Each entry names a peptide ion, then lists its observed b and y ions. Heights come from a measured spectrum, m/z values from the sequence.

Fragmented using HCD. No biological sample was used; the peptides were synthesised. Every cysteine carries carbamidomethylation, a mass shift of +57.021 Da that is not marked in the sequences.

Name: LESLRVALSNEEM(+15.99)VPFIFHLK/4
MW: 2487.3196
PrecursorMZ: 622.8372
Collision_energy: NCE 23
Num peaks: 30
147.113 10 y1
243.134 43 b2
260.197 6 y2
349.713 4 b6++
441.774 8 b8++
451.268 71 y7++
485.290 6 b9++
500.803 8 y8++
536.269 4 y13+++
544.324 10 y4
574.320 10 y9++
606.833 12 b11++
638.842 10 y10++
657.408 8 y5
671.354 22 b12++
703.363 6 y11++
720.394 4 y18+++
743.717 14 b19+++
744.872 37 b13++
749.405 94 y19+++
760.384 8 y12++
769.457 16 b7
792.419 24 y20+++
794.406 10 b14++
803.900 20 y13++
860.442 10 y14++
882.541 8 b8
901.529 100 y7
969.573 4 b9
1000.598 8 y8

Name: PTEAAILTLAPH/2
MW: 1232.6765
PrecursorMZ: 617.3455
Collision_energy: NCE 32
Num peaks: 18
156.077 41 y1
199.108 22 b2
253.130 100 y2
324.167 19 y3
328.150 18 b3
399.187 22 b4
437.251 8 y4
470.225 26 b5
538.298 13 y5
583.309 11 b6
651.382 16 y6
696.393 4 b7
764.466 7 y7
797.440 4 b8
835.504 8 y8
906.541 8 y9
1035.583 7 y10
1136.631 6 y11

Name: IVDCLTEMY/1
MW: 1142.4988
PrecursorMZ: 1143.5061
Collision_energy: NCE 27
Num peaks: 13
182.081 6 y1
213.160 20 b2
313.122 18 y2
328.187 31 b3
442.164 3 y3
488.217 100 b4
601.301 41 b5
656.296 5 y5
702.349 40 b6
816.327 5 y6
831.392 71 b7
931.354 1 y7
962.432 29 b8

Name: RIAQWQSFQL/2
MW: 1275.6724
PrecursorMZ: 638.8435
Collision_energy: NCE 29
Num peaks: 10
132.102 100 y1
260.160 59 y2
435.733 24 b7++
469.288 71 b4
573.296 18 b9++
655.367 41 b5
783.426 82 b6
870.458 82 b7
1017.526 100 b8
1145.585 35 b9

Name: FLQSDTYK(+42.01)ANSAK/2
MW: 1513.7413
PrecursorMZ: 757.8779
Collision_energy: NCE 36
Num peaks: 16
147.113 22 y1
218.150 18 y2
261.160 40 b2
305.182 30 y3
389.218 10 b3
412.219 3 y7++
419.225 57 y4
476.250 1 b4
490.262 100 y5
591.277 2 b5
660.367 75 y6
823.431 39 y7
924.479 41 y8
1039.505 31 y9
1126.537 72 y10
1254.596 24 y11

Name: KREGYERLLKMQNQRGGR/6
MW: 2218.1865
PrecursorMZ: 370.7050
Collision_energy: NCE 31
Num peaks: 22
175.119 33 y1
223.135 8 y4++
232.140 8 y2
287.164 32 y5++
289.162 43 y3
316.159 3 y8+++
344.186 100 y6++
358.858 7 y9+++
382.190 6 b6++
382.552 9 b9+++
396.552 5 y10+++
408.215 89 y7++
434.247 6 y11+++
460.241 6 b7++
468.931 3 b11+++
473.735 88 y8++
486.281 8 y12+++
516.783 3 b8++
537.783 32 y9++
573.322 43 y5
594.325 6 y10++
602.657 10 y15+++

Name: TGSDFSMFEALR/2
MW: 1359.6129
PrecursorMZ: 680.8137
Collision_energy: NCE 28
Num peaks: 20
159.076 23 b2
175.119 9 y1
246.108 13 b3
288.203 6 y2
359.240 14 y3
361.135 29 b4
488.283 19 y4
500.750 4 y8++
508.204 11 b5
595.236 4 b6
630.290 1 y11++
635.351 45 y5
726.276 2 b7
766.392 46 y6
853.424 100 y7
1000.492 41 y8
1073.424 1 b10
1115.519 22 y9
1202.551 14 y10
1259.573 5 y11

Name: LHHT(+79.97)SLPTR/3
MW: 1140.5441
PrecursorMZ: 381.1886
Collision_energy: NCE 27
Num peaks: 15
175.119 10 y1
187.113 20 y3++
194.608 1 b3++
243.655 1 y4++
251.150 6 b2
276.167 7 y2
285.115 3 b4++
328.631 5 b5++
373.219 100 y3
388.209 10 b3
446.208 3 y7++
486.303 4 y4
514.737 4 y8++
573.336 9 y5
656.255 4 b5

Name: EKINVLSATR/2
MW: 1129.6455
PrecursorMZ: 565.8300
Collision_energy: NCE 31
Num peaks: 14
175.119 5 y1
258.145 15 b2
276.167 2 y2
347.204 8 y3
371.229 34 b3
434.236 39 y4
485.272 4 b4
501.309 24 y9++
547.320 74 y5
584.340 6 b5
646.388 32 y6
697.424 3 b6
760.431 100 y7
873.515 92 y8

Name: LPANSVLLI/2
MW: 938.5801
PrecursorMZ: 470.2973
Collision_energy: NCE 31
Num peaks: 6
132.102 94 y1
211.144 25 b2
695.409 91 b7
729.451 40 y7
808.493 57 b8
826.503 100 y8

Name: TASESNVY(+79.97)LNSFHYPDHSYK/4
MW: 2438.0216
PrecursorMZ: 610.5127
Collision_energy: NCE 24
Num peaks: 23
173.092 29 b2
260.124 2 b3
389.167 2 b4
503.237 2 y12+++
584.247 13 y13+++
590.242 19 b6
597.272 8 y9++
617.270 33 y14+++
640.788 9 y10++
655.284 10 y15+++
684.295 19 y16+++
689.310 12 b7
697.810 36 y11++
727.309 3 y17+++
746.347 7 y6
754.352 42 y12++
756.320 50 y18+++
779.999 8 y19+++
875.867 100 y13++
925.401 17 y14++
932.340 7 b8
982.422 3 y15++
1025.938 20 y16++